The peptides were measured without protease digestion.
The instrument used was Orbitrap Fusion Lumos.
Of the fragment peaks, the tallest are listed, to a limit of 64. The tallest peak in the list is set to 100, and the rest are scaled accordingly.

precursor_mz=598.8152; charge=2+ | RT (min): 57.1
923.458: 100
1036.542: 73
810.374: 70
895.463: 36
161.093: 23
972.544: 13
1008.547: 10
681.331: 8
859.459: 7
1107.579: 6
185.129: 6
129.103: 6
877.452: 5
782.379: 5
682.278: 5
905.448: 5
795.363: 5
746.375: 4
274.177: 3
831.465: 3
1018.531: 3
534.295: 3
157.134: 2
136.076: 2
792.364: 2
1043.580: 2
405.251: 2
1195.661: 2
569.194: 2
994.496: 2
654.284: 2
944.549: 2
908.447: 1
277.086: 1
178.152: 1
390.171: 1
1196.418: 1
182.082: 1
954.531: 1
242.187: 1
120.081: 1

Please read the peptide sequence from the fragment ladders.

The precursor m/z of 598.8152 at charge 2+ translates to a neutral mass of 1195.616 Da.

From a start of one proton (1.007), the b ions read from the N-terminal end:
b2 242.187: +241.180 = possibly K + L/I (order not shown)
b3 405.251: +163.064 = Y
b4 534.295: +129.044 = E
b5 681.331: +147.036 = M(+15.99)
b6 810.374: +129.043 = E
b7 923.458: +113.084 = L/I
b8 1036.542: +113.084 = L/I
b9 1107.579: +71.037 = A
Beyond the last b ion, up to the whole peptide (MH+, less water): 71.03 = A

Together the steps give {241.180}YEM(+15.99)ELLAA, with each open stretch written as its mass. Each L may be isoleucine.

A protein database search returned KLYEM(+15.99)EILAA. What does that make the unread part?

The gap of 241.180 is KL, calculated 241.179.
Total: 1195.616 Da calculated, 1195.616 Da from the precursor.

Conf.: 0.99
Peak labels:
136.076 → immonium Y
157.134 → internal LA-CO
161.093 → y2+
185.129 → internal LA
242.187 → b2+
274.177 → y3+
277.086 → internal EM(+15.99)
390.171 → internal M(+15.99)EI
405.251 → b3+
534.295 → b4+
569.194 → internal YEM(+15.99)E
681.331 → b5+
746.375 → b6-CH4SO+
782.379 → a6+
792.364 → b6-H2O+
810.374 → b6+
859.459 → b7-CH4SO+
895.463 → a7+
905.448 → b7-H2O+
923.458 → b7+
972.544 → b8-CH4SO+
1008.547 → a8+
1018.531 → b8-H2O+
1036.542 → b8+
1043.580 → b9-CH4SO+
1107.579 → b9+